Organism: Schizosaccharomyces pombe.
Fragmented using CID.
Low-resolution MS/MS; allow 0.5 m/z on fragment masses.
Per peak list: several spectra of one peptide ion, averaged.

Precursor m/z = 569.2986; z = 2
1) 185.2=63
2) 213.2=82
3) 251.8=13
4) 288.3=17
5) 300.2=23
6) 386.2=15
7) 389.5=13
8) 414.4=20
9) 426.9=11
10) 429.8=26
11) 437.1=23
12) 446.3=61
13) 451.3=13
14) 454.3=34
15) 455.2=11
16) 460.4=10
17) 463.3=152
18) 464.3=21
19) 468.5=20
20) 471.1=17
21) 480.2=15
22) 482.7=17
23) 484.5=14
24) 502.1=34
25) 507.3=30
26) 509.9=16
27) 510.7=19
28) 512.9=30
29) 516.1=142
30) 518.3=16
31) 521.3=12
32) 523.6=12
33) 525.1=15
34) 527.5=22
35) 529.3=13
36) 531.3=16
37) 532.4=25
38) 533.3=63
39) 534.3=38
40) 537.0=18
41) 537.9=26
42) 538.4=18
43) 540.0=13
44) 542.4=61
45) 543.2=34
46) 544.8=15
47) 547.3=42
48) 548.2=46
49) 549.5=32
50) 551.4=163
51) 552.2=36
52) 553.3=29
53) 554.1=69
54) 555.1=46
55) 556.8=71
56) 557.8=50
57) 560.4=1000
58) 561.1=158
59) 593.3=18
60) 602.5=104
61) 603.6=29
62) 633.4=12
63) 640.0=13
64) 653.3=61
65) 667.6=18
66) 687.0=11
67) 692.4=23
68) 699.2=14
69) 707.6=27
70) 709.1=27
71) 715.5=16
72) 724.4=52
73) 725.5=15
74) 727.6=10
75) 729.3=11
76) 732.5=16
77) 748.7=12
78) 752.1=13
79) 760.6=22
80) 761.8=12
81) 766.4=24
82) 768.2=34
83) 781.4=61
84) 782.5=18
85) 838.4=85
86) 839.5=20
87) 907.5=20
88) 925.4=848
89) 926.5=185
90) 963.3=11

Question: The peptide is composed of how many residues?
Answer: Peptide length = 11 residues.

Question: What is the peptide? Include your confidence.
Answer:
- LVSGGYDGTIR, probability 0.99

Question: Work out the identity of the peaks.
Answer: 560.4 precursor-H2O++, 925.4 y9, 926.5 y9 13C, 463.3 y9++, 838.4 y8, 213.2 b2, 185.2 a2, 781.4 y7, 446.3 y4, 724.4 y6, 512.9 y10++, 692.4 b7, 300.2 b3, 839.5 y8 13C, 782.5 y7 13C, 725.5 y6 13C

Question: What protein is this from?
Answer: U3 small nucleolar RNA-associated protein 15 (utp15, O94365), residues 180 to 190.